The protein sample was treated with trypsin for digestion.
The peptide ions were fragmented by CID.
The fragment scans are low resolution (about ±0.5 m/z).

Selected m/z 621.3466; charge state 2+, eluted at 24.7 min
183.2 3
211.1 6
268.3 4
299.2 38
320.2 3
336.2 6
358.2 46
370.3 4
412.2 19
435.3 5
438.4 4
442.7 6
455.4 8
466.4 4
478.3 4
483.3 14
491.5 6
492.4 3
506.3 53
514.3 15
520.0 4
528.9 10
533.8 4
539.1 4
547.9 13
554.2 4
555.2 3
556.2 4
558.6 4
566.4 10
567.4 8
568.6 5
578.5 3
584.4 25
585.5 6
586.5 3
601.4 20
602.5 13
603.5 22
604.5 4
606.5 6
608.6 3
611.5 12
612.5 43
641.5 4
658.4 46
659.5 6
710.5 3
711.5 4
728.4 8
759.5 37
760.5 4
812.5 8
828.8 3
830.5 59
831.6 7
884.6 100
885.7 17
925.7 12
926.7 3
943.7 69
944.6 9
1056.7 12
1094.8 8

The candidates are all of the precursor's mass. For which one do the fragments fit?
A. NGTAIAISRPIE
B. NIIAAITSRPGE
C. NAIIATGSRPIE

Answer: C

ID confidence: 99%
Assignments: 299.2 b3, 358.2 y3, 412.2 b4, 455.4 a5, 466.4 b5-NH3, 483.3 b5, 514.3 y4, 528.9 y10²⁺, 547.9 b11²⁺, 566.4 b6-H2O, 584.4 b6, 585.5 b6 13C, 601.4 y5, 612.5 precursor-H2O²⁺, 641.5 b7, 658.4 y6, 659.5 y6 13C, 710.5 b8-H2O, 711.5 b8-NH3, 728.4 b8, 759.5 y7, 760.5 y7 13C, 812.5 y8-H2O, 830.5 y8, 831.6 y8 13C, 884.6 b9, 885.7 b9 13C, 943.7 y9, 944.6 y9 13C, 1056.7 y10, 1094.8 b11